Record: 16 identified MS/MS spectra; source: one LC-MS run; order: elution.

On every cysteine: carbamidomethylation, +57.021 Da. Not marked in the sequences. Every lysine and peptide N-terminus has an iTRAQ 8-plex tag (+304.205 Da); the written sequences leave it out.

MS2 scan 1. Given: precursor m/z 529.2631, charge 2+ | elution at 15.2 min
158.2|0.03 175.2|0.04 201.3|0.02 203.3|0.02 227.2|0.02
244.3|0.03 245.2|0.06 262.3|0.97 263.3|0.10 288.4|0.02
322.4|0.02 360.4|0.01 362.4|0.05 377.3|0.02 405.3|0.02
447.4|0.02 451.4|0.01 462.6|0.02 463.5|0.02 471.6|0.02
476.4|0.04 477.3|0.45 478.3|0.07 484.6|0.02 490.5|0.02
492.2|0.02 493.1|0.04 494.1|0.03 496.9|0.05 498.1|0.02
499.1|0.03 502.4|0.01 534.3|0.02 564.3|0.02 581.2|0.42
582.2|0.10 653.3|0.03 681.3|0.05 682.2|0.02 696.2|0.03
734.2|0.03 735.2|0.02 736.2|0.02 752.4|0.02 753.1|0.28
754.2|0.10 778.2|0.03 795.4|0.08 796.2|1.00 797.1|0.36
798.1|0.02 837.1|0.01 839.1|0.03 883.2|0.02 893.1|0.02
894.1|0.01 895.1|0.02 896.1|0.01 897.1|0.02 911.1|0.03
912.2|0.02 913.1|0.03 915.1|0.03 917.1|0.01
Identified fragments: 175.2 y1+ +R | 262.3 y2+ +S | 581.2 y5+ +GFD | 696.2 y6+ +D | 362.4 b1+ +G | 477.3 b2+ +D | 681.3 b4+ +GF | 796.2 b5+ +D | 158.2 y1-NH3+ | 244.3 y2-H2O+ | 245.2 y2-NH3+ | 564.3 y5-NH3+ | 478.3 b2+ iso1 | 582.2 y5+ iso1 | 682.2 b4+ iso1 | 797.1 b5+ iso1
ID: GDGFDSR (confidence 99%)
Modified residues: only the fixed ones; Elemental formula: C37[13C]7H68N13[15N]O16; Matched intensity: 71%; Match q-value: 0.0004; Protein match: SERPINE1 mRNA-binding protein 1 (Serbp1, Q6AXS5); Stretches of unproven order: G3-F4

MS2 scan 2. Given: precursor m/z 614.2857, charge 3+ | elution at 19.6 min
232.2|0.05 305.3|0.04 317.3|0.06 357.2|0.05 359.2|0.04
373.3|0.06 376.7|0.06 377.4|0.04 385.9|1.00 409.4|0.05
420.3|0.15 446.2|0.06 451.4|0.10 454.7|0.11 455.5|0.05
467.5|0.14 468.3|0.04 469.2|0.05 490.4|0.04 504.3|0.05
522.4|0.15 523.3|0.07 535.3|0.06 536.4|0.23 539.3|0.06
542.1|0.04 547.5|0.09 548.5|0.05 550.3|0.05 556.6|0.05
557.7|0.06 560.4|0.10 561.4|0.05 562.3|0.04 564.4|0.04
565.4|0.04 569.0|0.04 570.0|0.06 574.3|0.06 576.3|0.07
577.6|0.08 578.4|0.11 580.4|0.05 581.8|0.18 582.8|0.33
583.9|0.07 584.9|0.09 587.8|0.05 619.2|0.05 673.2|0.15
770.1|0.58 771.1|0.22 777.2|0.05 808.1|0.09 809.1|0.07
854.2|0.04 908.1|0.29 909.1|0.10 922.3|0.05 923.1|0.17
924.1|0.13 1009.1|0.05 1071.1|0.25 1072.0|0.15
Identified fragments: 673.2 y6+ | 770.1 y7+ +P | 385.9 y7++ | 467.5 y8++ +Y | 619.2 b3+ +GQE | 908.1 b5+ +CE | 454.7 b5++ | 1071.1 b6+ +Y | 536.4 b6++ | 584.9 b7++ +P | 771.1 y7+ iso1 | 909.1 b5+ iso1 | 1072.0 b6+ iso1
ID: GQECEYPPTQDGR (confidence 99%)
Modified residues: only the fixed ones; Elemental formula: C69[13C]7H117N22[15N]O28S; Matched intensity: 47%; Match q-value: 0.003; Protein match: Methionine aminopeptidase 2 (Metap2, P38062); Stretches of unproven order: G1-E3, C4-E5, P8-R13

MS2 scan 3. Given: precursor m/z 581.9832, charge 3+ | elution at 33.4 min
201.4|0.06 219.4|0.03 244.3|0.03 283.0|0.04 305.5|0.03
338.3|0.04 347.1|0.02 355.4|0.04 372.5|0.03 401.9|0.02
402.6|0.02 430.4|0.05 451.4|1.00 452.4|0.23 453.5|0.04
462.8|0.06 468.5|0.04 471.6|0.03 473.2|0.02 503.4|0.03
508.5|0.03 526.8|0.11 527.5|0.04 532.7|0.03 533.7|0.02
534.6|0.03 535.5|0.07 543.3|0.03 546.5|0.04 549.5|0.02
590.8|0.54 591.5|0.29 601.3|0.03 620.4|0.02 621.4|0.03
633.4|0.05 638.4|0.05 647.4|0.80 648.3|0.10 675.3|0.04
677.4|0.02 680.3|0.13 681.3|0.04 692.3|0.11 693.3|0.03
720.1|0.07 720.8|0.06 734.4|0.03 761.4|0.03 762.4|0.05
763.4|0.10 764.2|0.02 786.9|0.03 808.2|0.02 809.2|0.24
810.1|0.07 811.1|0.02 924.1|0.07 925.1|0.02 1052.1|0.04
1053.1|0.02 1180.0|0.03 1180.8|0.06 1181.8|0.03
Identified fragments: 451.4 y1+ +K | 692.3 y3+ +QI | 532.7 y6++ +EDQ | 680.3 b3+ +M(+15.99)DL | 809.2 b4+ +E | 462.8 b5++ +D | 526.8 b6++ +Q | 590.8 b7++ +Q | 647.4 b8++ +I | 675.3 y3-NH3+ | 452.4 y1+ iso1 | 681.3 b3+ iso1 | 693.3 y3+ iso1 | 810.1 b4+ iso1
ID: M(+15.99)DLEDQQIK (confidence 99%)
Modified residues: oxidation on M1; Elemental formula: C60[13C]14H126N18[15N]2O25S; Matched intensity: 61%; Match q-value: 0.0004; Protein match: Transcription elongation factor SPT5 (Supt5h, A0A8I5ZR84); Stretches of unproven order: M1-L3

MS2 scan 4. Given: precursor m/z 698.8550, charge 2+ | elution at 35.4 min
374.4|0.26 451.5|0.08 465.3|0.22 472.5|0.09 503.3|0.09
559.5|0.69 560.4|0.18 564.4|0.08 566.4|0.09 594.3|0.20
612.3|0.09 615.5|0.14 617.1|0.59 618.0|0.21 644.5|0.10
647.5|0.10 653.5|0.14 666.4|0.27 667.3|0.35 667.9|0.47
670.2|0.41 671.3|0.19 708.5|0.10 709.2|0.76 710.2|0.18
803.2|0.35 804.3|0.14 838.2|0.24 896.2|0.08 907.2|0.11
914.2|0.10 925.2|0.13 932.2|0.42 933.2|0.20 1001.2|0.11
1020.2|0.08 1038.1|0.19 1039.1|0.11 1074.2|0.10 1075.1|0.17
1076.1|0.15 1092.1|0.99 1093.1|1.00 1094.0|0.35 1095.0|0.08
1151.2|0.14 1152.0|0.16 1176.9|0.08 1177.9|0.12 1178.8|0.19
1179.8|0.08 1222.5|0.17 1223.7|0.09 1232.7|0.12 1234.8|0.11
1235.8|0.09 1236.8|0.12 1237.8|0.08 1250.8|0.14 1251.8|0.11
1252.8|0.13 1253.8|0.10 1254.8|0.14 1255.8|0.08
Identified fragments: 559.5 y5+ | 803.2 y7+ +DE | 932.2 y8+ +E | 465.3 b1+ +C | 594.3 b2+ +E | 709.2 b3+ +D | 838.2 b4+ +E | 925.2 b5+ +S | 1222.5 b8+ +LLA | 560.4 y5+ iso1 | 710.2 b3+ iso1 | 804.3 y7+ iso1 | 933.2 y8+ iso1 | 1223.7 b8+ iso1
ID: CEDESLLAR (confidence 99%)
Modified residues: only the fixed ones; Elemental formula: C50[13C]7H97N16[15N]O21S; Matched intensity: 30%; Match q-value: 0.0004; Protein match: Histone-lysine N-methyltransferase, H3 lysine-36 specific (Nsd1, A0A8I6AMN8); Stretches of unproven order: L6-A8

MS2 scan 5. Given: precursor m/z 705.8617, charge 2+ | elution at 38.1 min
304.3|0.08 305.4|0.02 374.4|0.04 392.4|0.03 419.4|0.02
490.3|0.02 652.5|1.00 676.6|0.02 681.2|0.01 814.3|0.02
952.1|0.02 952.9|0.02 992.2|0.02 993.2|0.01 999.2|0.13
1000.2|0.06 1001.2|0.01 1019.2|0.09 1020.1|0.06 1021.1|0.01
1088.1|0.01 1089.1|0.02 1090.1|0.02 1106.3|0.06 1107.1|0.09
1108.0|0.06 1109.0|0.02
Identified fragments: 304.3 y2+ +ER | 392.4 b1+ +S
ID: SPQIFDDER (confidence 90%)
Modified residues: only the fixed ones; Elemental formula: C54[13C]7H95N16[15N]O21; Matched intensity: 6%; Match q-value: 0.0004; Protein match: Unconventional myosin-Id (Myo1d, Q63357); Stretches of unproven order: P2-D7, E8-R9

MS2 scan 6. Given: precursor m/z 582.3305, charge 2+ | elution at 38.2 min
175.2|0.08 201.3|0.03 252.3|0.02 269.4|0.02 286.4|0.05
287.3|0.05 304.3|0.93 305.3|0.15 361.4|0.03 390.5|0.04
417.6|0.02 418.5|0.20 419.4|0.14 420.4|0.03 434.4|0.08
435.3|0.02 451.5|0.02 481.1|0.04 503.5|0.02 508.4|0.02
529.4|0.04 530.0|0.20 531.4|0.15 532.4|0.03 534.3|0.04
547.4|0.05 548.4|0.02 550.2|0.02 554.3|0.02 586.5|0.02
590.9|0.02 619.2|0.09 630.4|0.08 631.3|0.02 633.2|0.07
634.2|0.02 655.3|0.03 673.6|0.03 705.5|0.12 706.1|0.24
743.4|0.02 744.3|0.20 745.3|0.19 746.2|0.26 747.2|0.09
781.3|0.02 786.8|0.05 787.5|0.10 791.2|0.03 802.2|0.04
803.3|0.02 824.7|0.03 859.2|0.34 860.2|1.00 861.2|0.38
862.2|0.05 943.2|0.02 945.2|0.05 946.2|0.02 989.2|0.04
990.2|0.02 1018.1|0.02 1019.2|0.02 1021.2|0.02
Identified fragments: 175.2 y1+ +R | 304.3 y2+ +E | 534.3 y4+ +DD | 633.2 y5+ +V | 746.2 y6+ +L | 418.5 b1+ +L | 531.4 b2+ +L | 630.4 b3+ +V | 860.2 b5+ +DD | 390.5 a1+ | 532.4 b2+ iso1 | 631.3 b3+ iso1 | 634.2 y5+ iso1 | 747.2 y6+ iso1 | 861.2 b5+ iso1
ID: LLVDDER (confidence 99%)
Modified residues: only the fixed ones; Elemental formula: C43[13C]7H86N13[15N]O17; Matched intensity: 54%; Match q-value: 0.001; Protein match: Alpha-mannosidase (Man2b1, F7FG85); Stretches of unproven order: none

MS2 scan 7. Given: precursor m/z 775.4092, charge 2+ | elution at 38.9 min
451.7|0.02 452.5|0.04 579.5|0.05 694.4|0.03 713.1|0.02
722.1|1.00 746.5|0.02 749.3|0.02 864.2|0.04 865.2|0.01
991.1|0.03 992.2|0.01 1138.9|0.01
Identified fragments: 579.5 y2+ +QK | 694.4 y3+ +D
ID: YCLDDQK (confidence 90%)
Modified residues: only the fixed ones; Elemental formula: C53[13C]14H108N16[15N]2O21S; Matched intensity: 6%; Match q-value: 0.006; Protein match: MDM2 binding protein (Mtbp, A0A8I5Y8Y0); Stretches of unproven order: Y1-D4, Q6-K7

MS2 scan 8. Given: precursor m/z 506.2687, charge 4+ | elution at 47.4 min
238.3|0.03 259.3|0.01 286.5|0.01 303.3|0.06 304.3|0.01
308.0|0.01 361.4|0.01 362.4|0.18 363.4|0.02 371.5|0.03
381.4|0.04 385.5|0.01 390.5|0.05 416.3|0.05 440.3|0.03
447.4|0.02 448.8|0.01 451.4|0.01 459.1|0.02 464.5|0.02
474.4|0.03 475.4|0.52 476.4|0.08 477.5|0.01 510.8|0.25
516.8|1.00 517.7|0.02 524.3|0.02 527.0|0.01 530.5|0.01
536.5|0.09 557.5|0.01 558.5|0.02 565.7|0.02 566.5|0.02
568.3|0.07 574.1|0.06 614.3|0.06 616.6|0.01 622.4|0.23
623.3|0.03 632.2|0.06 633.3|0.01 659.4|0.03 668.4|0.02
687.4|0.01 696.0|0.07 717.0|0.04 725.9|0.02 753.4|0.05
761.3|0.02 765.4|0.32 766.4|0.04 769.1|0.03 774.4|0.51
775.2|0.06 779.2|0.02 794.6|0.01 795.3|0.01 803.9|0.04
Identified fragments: 303.3 y2+ +QR | 416.3 y3+ +I | 725.9 y12++ | 774.4 y13++ +P | 516.8 y13+++ | 362.4 b1+ +G | 622.4 b9++ | 696.0 b10++ +F | 765.4 y13-H2O++ | 510.8 y13-H2O+++ | 475.4 b2+ or y8++ | 363.4 b1+ iso1
ID: GIPDDRDGLFDTIQR (confidence 99%)
Modified residues: only the fixed ones; Elemental formula: C80[13C]7H140N25[15N]O29; Matched intensity: 70%; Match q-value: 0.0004; Protein match: ubiquitinyl hydrolase 1 (Usp9x, A0A0G2K2C7); Stretches of unproven order: D4-L9, D11-T12, Q14-R15

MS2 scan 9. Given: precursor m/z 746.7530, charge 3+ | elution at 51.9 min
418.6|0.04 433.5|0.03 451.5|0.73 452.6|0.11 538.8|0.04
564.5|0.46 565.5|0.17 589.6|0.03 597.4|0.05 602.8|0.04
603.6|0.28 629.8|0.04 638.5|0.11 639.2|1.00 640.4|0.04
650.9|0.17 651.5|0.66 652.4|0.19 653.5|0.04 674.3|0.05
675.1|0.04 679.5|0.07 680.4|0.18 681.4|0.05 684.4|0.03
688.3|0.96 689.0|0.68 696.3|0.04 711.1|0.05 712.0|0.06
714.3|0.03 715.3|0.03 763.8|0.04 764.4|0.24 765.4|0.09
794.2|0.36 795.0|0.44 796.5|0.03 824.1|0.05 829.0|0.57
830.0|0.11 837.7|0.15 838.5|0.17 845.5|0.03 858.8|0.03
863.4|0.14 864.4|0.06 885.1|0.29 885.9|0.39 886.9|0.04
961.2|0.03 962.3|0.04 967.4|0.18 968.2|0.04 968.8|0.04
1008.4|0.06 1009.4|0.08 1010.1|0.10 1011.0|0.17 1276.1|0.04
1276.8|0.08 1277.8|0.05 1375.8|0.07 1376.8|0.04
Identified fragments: 451.5 y1+ +K | 564.5 y2+ +I | 651.5 y3+ +S | 764.4 y4+ +L | 863.4 y5+ +V | 837.7 y13++ | 680.4 b3+ +LM(+15.99)D | 538.8 b7++ | 603.6 b8++ +E | 1276.8 b9+ +A | 639.2 b9++ | 1375.8 b10+ +V | 688.3 b10++ | 794.2 b12++ +VL | 679.5 b10-H2O++ | 885.9 b14-H2O++ | 452.6 y1+ iso1 | 681.4 b3+ iso1 | 765.4 y4+ iso1 | 864.4 y5+ iso1 | 1376.8 b10+ iso1
ID: LM(+15.99)DPPSDEAVVLSIK (confidence 99%)
Modified residues: oxidation on M2; Elemental formula: C85[13C]14H168N22[15N]2O31S; Matched intensity: 57%; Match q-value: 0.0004; Stretches of unproven order: L1-M2, P4-D7

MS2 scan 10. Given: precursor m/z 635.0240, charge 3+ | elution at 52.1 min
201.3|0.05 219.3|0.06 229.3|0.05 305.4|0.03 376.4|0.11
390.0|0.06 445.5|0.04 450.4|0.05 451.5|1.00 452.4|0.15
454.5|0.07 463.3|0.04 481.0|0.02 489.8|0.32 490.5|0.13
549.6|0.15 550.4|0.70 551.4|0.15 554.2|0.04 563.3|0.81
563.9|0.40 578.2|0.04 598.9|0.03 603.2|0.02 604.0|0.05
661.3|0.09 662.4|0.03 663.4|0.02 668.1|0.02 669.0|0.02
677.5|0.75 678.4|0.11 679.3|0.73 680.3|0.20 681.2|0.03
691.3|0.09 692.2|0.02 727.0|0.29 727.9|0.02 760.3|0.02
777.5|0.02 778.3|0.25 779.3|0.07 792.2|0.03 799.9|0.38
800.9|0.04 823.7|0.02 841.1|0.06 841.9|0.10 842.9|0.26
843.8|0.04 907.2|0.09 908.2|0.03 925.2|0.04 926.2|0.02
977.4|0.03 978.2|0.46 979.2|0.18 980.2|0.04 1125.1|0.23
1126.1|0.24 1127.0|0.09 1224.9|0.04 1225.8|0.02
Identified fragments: 451.5 y1+ +K | 550.4 y2+ +V | 679.3 y3+ +E | 778.3 y4+ +V | 578.2 b3+ +ASD | 691.3 b4+ +L | 792.2 b5+ +T | 907.2 b6+ +D | 978.2 b7+ +A | 489.8 b7++ | 563.3 b8++ +F | 677.5 b10++ +VE | 727.0 b11++ +V | 661.3 y3-H2O+ | 554.2 b8-H2O++ | 452.4 y1+ iso1 | 551.4 y2+ iso1 | 680.3 y3+ iso1 | 692.2 b4+ iso1 | 779.3 y4+ iso1 | 908.2 b6+ iso1 | 979.2 b7+ iso1
ID: ASDLTDAFVEVK (confidence 99%)
Modified residues: only the fixed ones; Elemental formula: C71[13C]14H139N19[15N]2O27; Matched intensity: 66%; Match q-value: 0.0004; Protein match: C2 calcium-dependent domain containing 5 (C2cd5, A0ABK0LND7); Stretches of unproven order: A1-D3

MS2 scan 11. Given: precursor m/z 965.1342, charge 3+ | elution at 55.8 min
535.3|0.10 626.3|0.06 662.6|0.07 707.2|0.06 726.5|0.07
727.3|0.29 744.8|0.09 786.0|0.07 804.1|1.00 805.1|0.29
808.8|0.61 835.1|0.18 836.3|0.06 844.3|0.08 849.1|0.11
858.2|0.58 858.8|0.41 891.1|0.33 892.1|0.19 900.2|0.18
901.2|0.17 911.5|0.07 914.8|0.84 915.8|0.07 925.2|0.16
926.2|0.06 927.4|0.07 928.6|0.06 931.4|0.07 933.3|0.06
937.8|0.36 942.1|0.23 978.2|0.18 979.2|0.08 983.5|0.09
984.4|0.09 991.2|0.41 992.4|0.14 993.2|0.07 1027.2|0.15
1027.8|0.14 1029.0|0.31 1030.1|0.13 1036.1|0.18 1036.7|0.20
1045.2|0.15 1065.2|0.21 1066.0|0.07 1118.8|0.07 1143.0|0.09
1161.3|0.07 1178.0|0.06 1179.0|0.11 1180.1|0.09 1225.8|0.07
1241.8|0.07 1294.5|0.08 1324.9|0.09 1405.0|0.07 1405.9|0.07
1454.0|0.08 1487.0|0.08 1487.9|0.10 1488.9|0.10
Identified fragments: 804.1 y7+ | 891.1 y8+ +S | 978.2 y9+ +S | 1065.2 y10+ +S | 835.1 b6+ | 991.2 b8+ +GV | 727.3 b12++ | 808.8 b13++ +Y | 858.2 b14++ +V | 914.8 b15++ +L | 1045.2 b18++ +SSS | 786.0 y7-H2O+ | 1161.3 y11-NH3+ | 1294.5 b23-H2O++ | 805.1 y7+ iso1 | 836.3 b6+ iso1 | 979.2 y9+ iso1 | 992.4 b8+ iso1 | 1066.0 y10+ iso1
ID: SESGGLGVSM(+15.99)VEYVLSSSPGDSCLR (confidence 99%)
Modified residues: oxidation on M10; Elemental formula: C113[13C]7H197N32[15N]O45S2; Matched intensity: 51%; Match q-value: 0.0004; Protein match: Pumilio homolog 1 (Pum1, A6ISP6); Stretches of unproven order: S1-L6, G7-V8, S9-E12, P19-R25

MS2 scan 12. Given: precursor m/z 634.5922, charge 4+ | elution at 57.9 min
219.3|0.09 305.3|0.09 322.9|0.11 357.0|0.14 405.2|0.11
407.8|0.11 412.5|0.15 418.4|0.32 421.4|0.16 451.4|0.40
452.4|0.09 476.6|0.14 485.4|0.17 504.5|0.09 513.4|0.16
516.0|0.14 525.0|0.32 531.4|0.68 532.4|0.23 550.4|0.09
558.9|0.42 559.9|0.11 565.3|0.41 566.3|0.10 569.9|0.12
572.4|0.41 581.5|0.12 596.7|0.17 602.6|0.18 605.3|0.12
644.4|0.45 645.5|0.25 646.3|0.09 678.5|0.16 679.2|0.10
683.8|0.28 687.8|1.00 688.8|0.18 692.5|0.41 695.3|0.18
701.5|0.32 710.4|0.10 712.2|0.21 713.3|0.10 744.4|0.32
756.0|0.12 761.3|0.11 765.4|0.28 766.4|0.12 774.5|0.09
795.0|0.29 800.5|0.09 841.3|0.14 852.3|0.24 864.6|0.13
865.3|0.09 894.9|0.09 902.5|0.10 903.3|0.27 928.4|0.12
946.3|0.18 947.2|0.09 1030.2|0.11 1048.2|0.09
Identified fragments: 451.4 y1+ +K | 565.3 y2+ +N | 712.2 y3+ +M(+15.99) | 841.3 y4+ +E | 421.4 y4++ | 485.4 y5++ +Q | 558.9 y6++ +F | 687.8 y8++ +EE | 744.4 y9++ +L | 795.0 y10++ +T | 852.3 y11++ +D | 946.3 y13++ +ST | 418.4 b1+ +L | 531.4 b2+ +I | 644.4 b3+ +L | 525.0 b7++ | 581.5 b8++ +L | 710.4 b10++ +EE | 695.3 y3-NH3+ | 513.4 b2-H2O+ | 572.4 b8-H2O++ | 701.5 b10-H2O++ | 452.4 y1+ iso1 | 532.4 b2+ iso1 | 566.3 y2+ iso1 | 645.5 b3+ iso1 | 713.3 y3+ iso1
ID: LILSTDTLEEFQEM(+15.99)NK (confidence 99%)
Modified residues: oxidation on M14; Elemental formula: C97[13C]14H183N25[15N]2O37S; Matched intensity: 61%; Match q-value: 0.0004; Protein match: Ubiquinol-cytochrome-c reductase complex assembly factor 2 (Uqcc2, B5DFN3); Stretches of unproven order: S4-T5

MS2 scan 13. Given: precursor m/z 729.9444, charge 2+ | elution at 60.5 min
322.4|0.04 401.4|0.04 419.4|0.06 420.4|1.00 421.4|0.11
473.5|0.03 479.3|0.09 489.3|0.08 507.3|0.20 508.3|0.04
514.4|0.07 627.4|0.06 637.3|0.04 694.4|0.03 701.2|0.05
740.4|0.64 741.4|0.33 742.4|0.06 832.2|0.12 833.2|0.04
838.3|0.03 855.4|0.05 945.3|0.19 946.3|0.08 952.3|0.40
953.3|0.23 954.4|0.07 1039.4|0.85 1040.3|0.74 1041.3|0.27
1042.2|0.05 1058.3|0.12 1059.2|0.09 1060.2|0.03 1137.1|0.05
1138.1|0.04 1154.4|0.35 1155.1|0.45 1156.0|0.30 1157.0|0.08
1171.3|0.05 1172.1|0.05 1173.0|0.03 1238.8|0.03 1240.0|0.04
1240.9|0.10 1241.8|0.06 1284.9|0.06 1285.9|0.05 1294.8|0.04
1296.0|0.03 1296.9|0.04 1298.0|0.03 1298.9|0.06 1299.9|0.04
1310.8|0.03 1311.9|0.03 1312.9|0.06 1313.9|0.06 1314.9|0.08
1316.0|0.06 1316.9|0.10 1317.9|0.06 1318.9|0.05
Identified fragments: 627.4 y5+ | 740.4 y6+ +L | 855.4 y7+ +D | 952.3 y8+ +P | 1039.4 y9+ +S | 507.3 b2+ +DS | 832.2 b5+ +PDL | 945.3 b6+ +L | 1058.3 b7+ +L | 1171.3 b8+ +L | 838.3 y7-NH3+ | 701.2 b4-H2O+ | 479.3 a2+ | 508.3 b2+ iso1 | 741.4 y6+ iso1 | 833.2 b5+ iso1 | 946.3 b6+ iso1 | 953.3 y8+ iso1 | 1059.2 b7+ iso1
ID: DSPDLLLLLR (confidence 99%)
Modified residues: only the fixed ones; Elemental formula: C59[13C]7H115N16[15N]O19; Matched intensity: 41%; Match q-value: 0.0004; Stretches of unproven order: L9-R10

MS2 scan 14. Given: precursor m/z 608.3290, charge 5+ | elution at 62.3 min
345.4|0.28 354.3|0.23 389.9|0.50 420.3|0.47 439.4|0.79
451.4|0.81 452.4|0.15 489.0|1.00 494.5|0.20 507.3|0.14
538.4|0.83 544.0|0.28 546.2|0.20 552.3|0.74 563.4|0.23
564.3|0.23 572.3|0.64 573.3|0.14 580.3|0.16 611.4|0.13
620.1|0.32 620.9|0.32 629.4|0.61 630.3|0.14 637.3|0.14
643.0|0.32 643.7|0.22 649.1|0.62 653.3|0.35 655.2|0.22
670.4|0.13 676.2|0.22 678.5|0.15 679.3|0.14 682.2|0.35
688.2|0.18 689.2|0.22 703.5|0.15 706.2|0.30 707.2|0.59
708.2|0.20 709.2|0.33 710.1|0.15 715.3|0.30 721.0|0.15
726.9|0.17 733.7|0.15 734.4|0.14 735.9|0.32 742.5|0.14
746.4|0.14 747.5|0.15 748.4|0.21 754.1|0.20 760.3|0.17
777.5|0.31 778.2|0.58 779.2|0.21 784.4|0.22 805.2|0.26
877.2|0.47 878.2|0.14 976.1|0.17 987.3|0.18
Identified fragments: 451.4 y1+ +K | 552.3 y2+ +T | 653.3 y3+ +T | 572.3 y7++ | 629.4 y8++ +N | 735.9 y10++ +NV | 707.2 b4+ | 778.2 b5+ +A | 877.2 b6+ +V | 784.4 b12++ | 689.2 b4-H2O+ | 760.3 b5-H2O+ | 580.3 a3+ | 452.4 y1+ iso1 | 708.2 b4+ iso1 | 779.2 b5+ iso1 | 878.2 b6+ iso1
ID: DSTVAVVVYDITNVNSFQQTTK (confidence 99%)
Modified residues: only the fixed ones; Elemental formula: C120[13C]14H217N33[15N]2O44; Matched intensity: 34%; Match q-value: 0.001; Stretches of unproven order: D1-V4, V7-T12, N13-V14, S16-Q19

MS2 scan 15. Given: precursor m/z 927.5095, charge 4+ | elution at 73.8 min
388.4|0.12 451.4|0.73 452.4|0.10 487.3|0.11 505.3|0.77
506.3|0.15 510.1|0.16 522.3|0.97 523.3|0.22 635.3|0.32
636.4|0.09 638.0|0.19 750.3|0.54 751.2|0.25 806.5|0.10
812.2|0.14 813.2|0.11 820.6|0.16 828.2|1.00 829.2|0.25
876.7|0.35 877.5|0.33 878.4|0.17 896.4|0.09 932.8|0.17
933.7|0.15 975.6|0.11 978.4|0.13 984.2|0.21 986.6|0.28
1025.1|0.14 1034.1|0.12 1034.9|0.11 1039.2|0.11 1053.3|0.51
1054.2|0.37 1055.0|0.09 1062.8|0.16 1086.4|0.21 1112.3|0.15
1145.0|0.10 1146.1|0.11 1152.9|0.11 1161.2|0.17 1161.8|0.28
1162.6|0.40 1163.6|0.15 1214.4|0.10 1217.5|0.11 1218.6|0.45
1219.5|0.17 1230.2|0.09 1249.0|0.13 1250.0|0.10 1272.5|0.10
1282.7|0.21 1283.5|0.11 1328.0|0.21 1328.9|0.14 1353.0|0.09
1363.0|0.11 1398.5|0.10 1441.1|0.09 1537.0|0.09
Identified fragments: 451.4 y1+ +K | 522.3 y2+ +A | 635.3 y3+ +I | 750.3 y4+ +D | 1272.5 y8+ | 978.4 y14++ | 1328.0 y20++ | 1363.0 y21++ +A | 505.3 b2+ +TV | 828.2 b5+ +PPE | 1053.3 b8+ +PGA | 876.7 b14++ | 984.2 b16++ +LT | 1112.3 b18++ +QQ | 1161.8 b19++ +V | 1218.6 b20++ +I | 1537.0 b25++ | 896.4 y5-NH3+ | 1039.2 b17-H2O++ | 452.4 y1+ iso1 | 506.3 b2+ iso1 | 523.3 y2+ iso1 | 636.4 y3+ iso1 | 751.2 y4+ iso1 | 829.2 b5+ iso1 | 1054.2 b8+ iso1
ID: TVPPEPGAPVDFQLLTQQVIQCAYDIAK (confidence 90%)
Modified residues: only the fixed ones; Elemental formula: C154[13C]14H268N40[15N]2O49S; Matched intensity: 60%; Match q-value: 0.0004; Protein match: ARF GTPase-activating protein GIT1 (Git1, Q9Z272); Stretches of unproven order: T1-V2, P3-E5, P6-G7, P9-L14, L15-T16, Q21-Y24

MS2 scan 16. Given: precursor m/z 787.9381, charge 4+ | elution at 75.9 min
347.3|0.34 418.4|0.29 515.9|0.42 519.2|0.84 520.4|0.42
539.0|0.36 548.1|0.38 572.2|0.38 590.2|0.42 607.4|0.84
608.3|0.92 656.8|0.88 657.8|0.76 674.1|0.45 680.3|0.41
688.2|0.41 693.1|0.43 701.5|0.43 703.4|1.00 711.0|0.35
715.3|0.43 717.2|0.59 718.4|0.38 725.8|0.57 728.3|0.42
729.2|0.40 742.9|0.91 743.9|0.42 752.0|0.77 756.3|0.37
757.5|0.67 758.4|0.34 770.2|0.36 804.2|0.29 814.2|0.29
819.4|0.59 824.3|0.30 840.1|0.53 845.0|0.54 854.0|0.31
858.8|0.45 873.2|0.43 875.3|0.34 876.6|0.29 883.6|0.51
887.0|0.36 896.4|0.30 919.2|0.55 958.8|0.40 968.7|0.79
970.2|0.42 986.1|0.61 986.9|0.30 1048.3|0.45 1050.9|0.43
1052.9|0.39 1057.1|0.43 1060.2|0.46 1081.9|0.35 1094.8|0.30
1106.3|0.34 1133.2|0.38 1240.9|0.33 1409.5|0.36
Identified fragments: 347.3 y3+ +ATR | 519.2 y5+ +TA | 590.2 y6+ +A | 703.4 y7+ +L | 883.6 y17++ | 919.2 y18++ +A | 968.7 y19++ +V | 418.4 b1+ or y4+
ID: IAAQDLLLAVATDFQNESAVALATAATR (confidence 90%)
Modified residues: only the fixed ones; Elemental formula: C131[13C]7H230N37[15N]O45; Matched intensity: 16%; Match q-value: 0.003; Protein match: Importin 9 (Ipo9, D4A857); Stretches of unproven order: I1-A9, T12-A21, T24-A25, A26-R28

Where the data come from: The sample comes from Rattus rattus. Recorded for this sample: material: INS-1E insulinoma cells; strain: INS-1E. Digested with trypsin. Instrument = LTQ Orbitrap Velos; fragmentation = CID. Fragment masses are of low resolution, good to about 0.5 m/z.